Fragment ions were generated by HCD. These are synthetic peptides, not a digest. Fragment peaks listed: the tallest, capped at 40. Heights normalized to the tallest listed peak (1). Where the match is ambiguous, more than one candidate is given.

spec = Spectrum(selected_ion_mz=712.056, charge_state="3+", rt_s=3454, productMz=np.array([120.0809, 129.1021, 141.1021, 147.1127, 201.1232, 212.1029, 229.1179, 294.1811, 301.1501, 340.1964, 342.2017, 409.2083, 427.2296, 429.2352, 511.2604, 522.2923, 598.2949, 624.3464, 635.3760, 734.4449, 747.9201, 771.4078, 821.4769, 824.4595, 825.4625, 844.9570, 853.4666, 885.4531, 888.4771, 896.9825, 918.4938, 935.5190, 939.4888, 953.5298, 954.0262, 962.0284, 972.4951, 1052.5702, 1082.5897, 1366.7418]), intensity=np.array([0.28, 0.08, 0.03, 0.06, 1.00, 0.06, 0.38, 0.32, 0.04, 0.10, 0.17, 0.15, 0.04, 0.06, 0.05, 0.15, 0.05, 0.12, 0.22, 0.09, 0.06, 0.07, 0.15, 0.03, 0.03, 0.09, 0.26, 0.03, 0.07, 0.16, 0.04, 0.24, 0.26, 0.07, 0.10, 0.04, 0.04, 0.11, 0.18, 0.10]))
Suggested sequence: DILSPNKGNIFNSVLLDFK (high, 99%)
PTMs: none
Calculated mass: 2133.1470 Da
Backbone bonds with an ion: 15 of 18
Observed mass: 2133.146 Da
Stretches of unproven order: D1-I2, P5-N6, G8-N9
Explained peaks: 147.1127 is y1; 294.1811 is y2; 409.2083 is y3; 522.2923 is y4; 635.3760 is y5; 734.4449 is y6; 821.4769 is y7; 935.5190 is y8; 1082.5897 is y9; 1366.7418 is y12; 747.9201 is y13++; 853.4666 is y15++; 896.9825 is y16++; 953.5298 is y17++; 229.1179 is b2; 342.2017 is b3; 429.2352 is b4; 939.4888 is b9; 1052.5702 is b10; 129.1021 is y1-H2O; 918.4938 is y8-NH3; 844.9570 is y15-NH3++; 888.4771 is y16-NH3++; 201.1232 is a2; 212.1029 is internal PN; 301.1501 is internal NSV; 340.1964 is internal PNK; 427.2296 is internal SPNK; 511.2604 is internal PNKGN; 624.3464 is internal PNKGNI; 120.0809 is immonium F; 954.0262 is y17++ isotope